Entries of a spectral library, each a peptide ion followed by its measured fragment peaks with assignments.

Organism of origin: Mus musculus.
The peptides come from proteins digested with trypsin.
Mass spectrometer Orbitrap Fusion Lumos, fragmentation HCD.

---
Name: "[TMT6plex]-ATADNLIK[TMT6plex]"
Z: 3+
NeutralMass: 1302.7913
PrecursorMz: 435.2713
mz: [376.276, 588.320, 702.362, 489.360, 473.293, 402.255, 230.170, 674.367, 301.208, 445.298, 787.451, 384.245, 657.341, 684.352, 815.446, 273.213, 516.335, 685.336, 374.261, 331.255, 602.444, 490.319, 178.204, 248.181, 183.113, 359.250, 358.229, 455.282, 280.129, 230.077, 386.261, 429.266, 298.140, 798.419, 212.067, 155.118, 770.425, 200.140, 673.407, 188.160, 169.134, 375.273, 570.309, 587.318, 255.145, 605.346, 199.181, 214.147, 769.441, 176.160]
intensity: [100, 98, 72, 59, 26, 24, 20, 15, 12, 6, 6, 6, 5, 5, 5, 5, 4, 4, 4, 4, 4, 3, 3, 3, 3, 3, 2, 2, 2, 2, 2, 2, 2, 2, 2, 2, 2, 1, 1, 1, 1, 1, 1, 1, 1, 1, 1, 1, 1, 1]
label: ["y1", "b4", "b5", "y2", "b3", "b2", "cleaved tag", "a5", "b1", "a3", "a6", "b2-H2O", null, "b5-H2O", "b6", "a1", null, "b5-NH3", "a2", null, "y3", null, null, null, null, "y1-NH3", null, "b3-H2O", null, "int DN", null, "parent-H2O+++", null, "b6-NH3", null, null, null, null, null, null, null, null, "b4-H2O", null, null, null, null, null, null, null]
Posterior probability: 0.99

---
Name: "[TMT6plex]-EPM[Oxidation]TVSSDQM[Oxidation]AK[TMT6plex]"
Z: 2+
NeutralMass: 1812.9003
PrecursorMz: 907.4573
mz: [843.459, 875.458, 359.213, 1327.705, 230.170, 331.218, 947.499, 658.409, 1028.510, 1391.704, 1046.568, 1531.793, 376.276, 1527.785, 447.313, 860.467, 1530.794, 867.947, 1147.615, 834.454, 530.350, 1011.498, 739.419, 1110.566, 800.934, 773.436, 273.212, 866.453, 722.407, 1156.569, 664.357, 1092.508, 640.350, 1456.747, 1595.790, 641.382, 1591.783, 1128.573, 832.933, 696.356, 456.266, 1594.793, 428.271, 711.424, 1230.650, 178.200, 1211.612, 826.452, 1155.583, 821.447, 1310.647, 803.417, 1239.606, 245.095, 924.465, 539.303, 704.349, 1299.674, 899.946, 1173.589, 837.434, 1309.694, 775.422, 1520.747]
intensity: [100, 42, 35, 34, 24, 19, 19, 15, 12, 11, 10, 9, 9, 9, 9, 8, 7, 7, 7, 7, 6, 6, 5, 5, 5, 5, 4, 4, 4, 4, 4, 4, 4, 4, 4, 4, 4, 3, 3, 3, 3, 3, 3, 3, 3, 3, 2, 2, 2, 2, 2, 2, 2, 2, 2, 2, 2, 2, 2, 2, 2, 2, 2, 2]
label: [null, "parent-CH4SO++", "b1", null, "cleaved tag", "a1", "y7-CH4SO", "y4-CH4SO", "b8-CH4SO", "y11-CH4SO", "y8-CH4SO", null, "y1", null, "y2", "y6-CH4SO", null, null, "y9-CH4SO", null, "y3-CH4SO", "y7", "b5-CH4SO", "y8", null, "y5-CH4SO", null, null, "y4", "b9-CH4SO", null, "b8", "b4-CH4SO", null, null, null, null, null, null, null, "b2", null, "a2", null, null, null, "y9", "b6-CH4SO", null, null, null, "b5", null, null, "y6", "b3-CH4SO", "b4", null, null, null, "y5", null, "a5", null]
Posterior probability: 0.99

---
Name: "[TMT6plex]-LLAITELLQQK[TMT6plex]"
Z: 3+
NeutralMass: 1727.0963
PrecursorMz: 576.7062
mz: [870.548, 376.276, 178.204, 527.375, 615.366, 632.392, 640.459, 504.334, 230.170, 723.496, 433.297, 852.538, 983.632, 263.192, 741.506, 120.081, 717.448, 456.338, 343.254, 745.476, 178.198, 307.695, 487.307, 362.252, 728.450, 711.424, 842.554, 473.328, 378.236, 543.333, 180.081, 463.307, 558.344, 630.381, 564.355, 329.259, 673.912, 513.359, 772.492, 864.514, 371.257, 917.527, 788.487, 614.384, 136.076, 563.336, 471.313, 836.523, 231.097, 242.149, 372.244, 154.123, 486.324, 648.395, 447.312, 283.180, 677.435, 597.354, 400.275, 697.480, 213.087, 197.128, 485.366, 171.149]
intensity: [100, 84, 62, 58, 53, 45, 44, 44, 38, 32, 30, 30, 29, 28, 26, 21, 20, 18, 17, 16, 13, 13, 13, 12, 9, 9, 9, 9, 8, 8, 8, 8, 7, 7, 7, 6, 6, 6, 6, 6, 6, 6, 6, 6, 6, 6, 6, 5, 5, 5, 5, 5, 5, 5, 5, 4, 4, 4, 4, 4, 4, 4, 4, 4]
label: ["b6", "y1", null, "b3", "y3-NH3", "y3", "b4", "y2", "cleaved tag", "b5-H2O", null, "b6-H2O", "b7", null, "b5", null, null, "b2", "b1", "y4", null, null, "y2-NH3", null, "y4-NH3", null, "a6", null, null, null, null, null, null, null, null, null, null, null, null, null, null, null, null, "y3-H2O", null, null, null, null, "int TE", "int LQ", null, null, "y2-H2O", null, null, null, null, null, null, null, "int TE-H2O", null, null, null]
Posterior probability: 0.99

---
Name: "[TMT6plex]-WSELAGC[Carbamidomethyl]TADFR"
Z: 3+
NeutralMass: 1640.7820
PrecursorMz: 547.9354
mz: [632.325, 322.188, 745.409, 827.354, 609.300, 604.330, 826.352, 503.282, 230.170, 175.119, 508.252, 416.250, 898.391, 817.449, 717.414, 816.446, 437.215, 769.330, 120.081, 874.470, 305.161, 133.043, 473.256, 873.467, 897.389, 376.276, 433.298, 614.314, 485.272, 178.199, 158.093, 388.255, 178.206, 717.332, 330.659, 888.477, 190.098, 235.108, 218.060, 491.303, 228.098, 288.119, 359.213, 475.287, 660.310, 727.398, 887.473, 677.383, 788.368, 171.077, 789.454, 943.491, 724.411, 420.188, 173.150, 611.326, 942.489, 699.403, 201.033, 159.092, 586.319, 173.092, 136.076, 788.450]
intensity: [100, 75, 41, 23, 21, 21, 18, 17, 13, 12, 11, 11, 9, 9, 9, 9, 8, 7, 7, 7, 7, 7, 7, 7, 7, 7, 6, 6, 5, 4, 4, 4, 4, 3, 3, 3, 3, 3, 2, 2, 2, 2, 2, 2, 2, 2, 2, 2, 2, 2, 2, 2, 2, 2, 2, 2, 2, 2, 2, 2, 2, 2, 2, 1]
label: ["b3", "y2", "b4", null, "y5", "a3", "y7", "b2", "cleaved tag", "y1", "y4", "b1", null, "b5 13C", "a4", "b5", "y3", "y6", "immonium F", "b6 13C", "y2-NH3", "immonium C(cam)", null, "b6", "y8", null, null, "b3-H2O", "b2-H2O", null, "y1-NH3", "a1", null, null, null, null, null, null, "int GC[Carbamidomethyl]", null, null, "int TAD", null, "a2", null, "b4-H2O", null, null, null, null, null, null, null, "y3-NH3", null, null, null, null, null, "immonium W", null, "int TA", null, "a5"]
Posterior probability: 0.99

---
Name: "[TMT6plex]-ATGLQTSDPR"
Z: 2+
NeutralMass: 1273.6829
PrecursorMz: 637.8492
mz: [272.172, 1003.524, 175.119, 572.360, 700.419, 255.145, 230.170, 459.276, 301.207, 544.366, 402.255, 931.540, 801.466, 985.514, 888.497, 273.212, 254.161, 672.424, 178.204, 986.499, 959.498, 140.082, 572.396, 158.092, 870.486, 1120.572, 773.472, 605.854, 1119.576, 1116.570, 589.387]
intensity: [100, 47, 15, 10, 9, 8, 7, 7, 6, 6, 4, 4, 4, 4, 4, 3, 3, 3, 3, 2, 2, 2, 2, 1, 1, 1, 1, 1, 1, 1, 1]
label: ["y2", "b8", "y1", "b4", "b5", "y2-NH3", "cleaved tag", "b3", "b1", "a4", "b2", null, "b6", "b8-H2O", "b7", "a1", "y2-H2O", "a5", null, "b8-NH3", null, null, null, "y1-NH3", "b7-H2O", null, "a6", null, null, null, null]
Posterior probability: 0.99

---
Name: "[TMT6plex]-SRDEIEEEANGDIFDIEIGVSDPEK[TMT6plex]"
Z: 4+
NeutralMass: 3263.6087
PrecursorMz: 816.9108
mz: [788.361, 975.950, 787.860, 602.371, 654.475, 555.406, 975.449, 376.276, 844.903, 178.200, 230.170, 263.192, 456.338, 960.517, 804.430, 844.401, 505.318, 1097.012, 120.081, 789.543, 301.689, 609.797, 645.316, 779.351, 918.436, 717.397, 343.254, 178.207, 966.939, 1575.712, 609.295, 702.337, 201.123, 701.836, 618.402, 644.814, 1574.711, 778.853, 1032.492, 1218.586, 1096.511, 243.134, 588.330, 966.443, 730.849, 903.499, 1073.603, 527.412, 229.118, 1217.582, 626.480, 263.103, 730.346, 544.774, 428.343, 1031.995, 687.908, 1288.623, 836.390, 136.076, 376.187, 595.300, 830.905, 245.181]
intensity: [100, 93, 87, 83, 70, 45, 40, 30, 26, 26, 24, 22, 22, 17, 17, 16, 14, 14, 13, 13, 10, 10, 10, 9, 9, 9, 9, 8, 7, 7, 7, 7, 6, 6, 6, 6, 5, 5, 5, 5, 5, 5, 5, 5, 4, 4, 4, 4, 4, 4, 4, 4, 3, 3, 3, 3, 3, 3, 3, 3, 3, 3, 3, 3]
label: ["b12++ 13C", "b15++ 13C", "b12++", "y3", null, null, "b15++", "y1", "b13++ 13C", null, "cleaved tag", null, null, "y7", "y5", "b13++", "y2", null, "immonium F", null, "y3++", "b8++ 13C", null, "b12-NH3++", null, "y4", null, null, "b15-NH3++", "b12 13C", "b8++", "b10++ 13C", "int DI-CO", "b10++", null, "b9++", "b12", "b12-H2O++", "b16++ 13C", "b8 13C", "b17++", "int EI", "b3", "b15-H2O++", "b11++ 13C", "y6", "y8", null, "int DI", "b8", null, "int FD", "b11++", "b7++", null, "b16++", null, "b9", null, null, "int DIF", null, null, null]
Posterior probability: 0.99